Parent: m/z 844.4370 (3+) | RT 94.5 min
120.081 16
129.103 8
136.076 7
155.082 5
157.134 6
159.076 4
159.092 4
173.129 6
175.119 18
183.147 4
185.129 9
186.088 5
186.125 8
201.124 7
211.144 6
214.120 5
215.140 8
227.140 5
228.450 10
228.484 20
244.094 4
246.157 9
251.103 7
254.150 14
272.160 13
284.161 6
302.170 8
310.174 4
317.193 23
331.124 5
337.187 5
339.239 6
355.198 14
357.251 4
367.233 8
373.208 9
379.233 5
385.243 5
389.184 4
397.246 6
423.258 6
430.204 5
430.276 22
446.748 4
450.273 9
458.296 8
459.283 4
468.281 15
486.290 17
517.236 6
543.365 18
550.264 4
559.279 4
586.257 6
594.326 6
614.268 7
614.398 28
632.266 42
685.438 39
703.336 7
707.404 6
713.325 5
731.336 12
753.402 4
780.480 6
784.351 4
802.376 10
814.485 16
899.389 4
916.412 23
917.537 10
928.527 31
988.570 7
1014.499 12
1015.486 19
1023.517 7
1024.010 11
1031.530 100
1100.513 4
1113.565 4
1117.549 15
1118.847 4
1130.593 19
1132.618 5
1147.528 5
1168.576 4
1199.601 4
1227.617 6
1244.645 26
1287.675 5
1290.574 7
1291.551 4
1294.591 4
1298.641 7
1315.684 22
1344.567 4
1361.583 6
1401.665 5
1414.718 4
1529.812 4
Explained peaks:
y10	1031.53
y7	685.44
y9	928.53
y6	614.40
y12	1244.65
y3	317.19
y4	430.28
y13	1315.68
y11	1130.59
y1	175.12
y5	543.37
b5	486.29
y8	814.49
Imm-F	120.08
b5-18	468.28
b12	1117.55
b3-18	254.15
b3	272.16
y10-17	1014.50
y21^2 M+1	1024.01
int. ASLT	373.21
b2	185.13
y2	246.16
int. NV-28	186.13
int. SLT	302.17
a5	458.30
int. LT	215.14
b4-18	367.23
y21^2	1023.52
int. SL	201.12
y13-17	1298.64
y12-17	1227.62
a2	157.13
int. SL-28	173.13
int. SLT-18	284.16
int. AN	186.09
int. SGAD	331.12
b14	1287.68
int. PG	155.08
b4	385.24
int. NV	214.12
int. AS	159.08
y11-17	1113.57
int. NE	244.09
int. PGFS	389.18
a4	357.25
Putative peptide: LASLTPGFSGADVANVCNEAALIAAR
Chance of being right: 99%
Monoisotopic mass: 2530.2850 Da
Precursor mass error: +1.7 ppm
Matched intensity: 62%
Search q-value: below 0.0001
Species: Homo sapiens
Measured neutral mass: 2530.289 Da
Order not fixed by the main ion series: L1-A2, P6-D12

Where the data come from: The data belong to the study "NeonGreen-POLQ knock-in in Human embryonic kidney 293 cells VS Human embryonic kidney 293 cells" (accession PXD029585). Biological source: Homo sapiens. Experimental condition: strain: HEK-293T; material: nuclear extract; extract: mNeonGreen-Trap immunoprecipitation. Protein digestion was performed with trypsin. The instrument was Orbitrap Exploris 480, and the fragmentation method was HCD.